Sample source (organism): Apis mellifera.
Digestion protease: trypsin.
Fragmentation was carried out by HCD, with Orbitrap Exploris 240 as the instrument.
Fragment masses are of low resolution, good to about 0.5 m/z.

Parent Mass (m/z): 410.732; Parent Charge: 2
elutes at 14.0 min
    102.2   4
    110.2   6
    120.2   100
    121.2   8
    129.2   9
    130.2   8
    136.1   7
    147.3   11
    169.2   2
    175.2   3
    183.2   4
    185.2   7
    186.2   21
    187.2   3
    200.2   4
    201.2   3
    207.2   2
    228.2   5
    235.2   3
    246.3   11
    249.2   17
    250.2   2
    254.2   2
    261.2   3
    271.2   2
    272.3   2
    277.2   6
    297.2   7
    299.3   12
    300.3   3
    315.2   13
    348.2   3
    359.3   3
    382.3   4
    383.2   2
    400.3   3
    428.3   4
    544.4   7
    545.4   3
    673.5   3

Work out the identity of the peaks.
147.3 (y1), 246.3 (y2), 359.3 (y3), 544.4 (y5), 673.5 (y6), 277.2 (b2), 348.2 (b3), 129.2 (y1-H2O), 228.2 (y2-H2O), 249.2 (a2), 545.4 (y5 isotope)

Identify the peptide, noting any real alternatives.
FEANIVK - high, 99%

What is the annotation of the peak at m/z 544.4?
It is y5 at m/z 544.4: the last 5 residues (ANIVK), charge 1+.

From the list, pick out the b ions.
b2 and b3.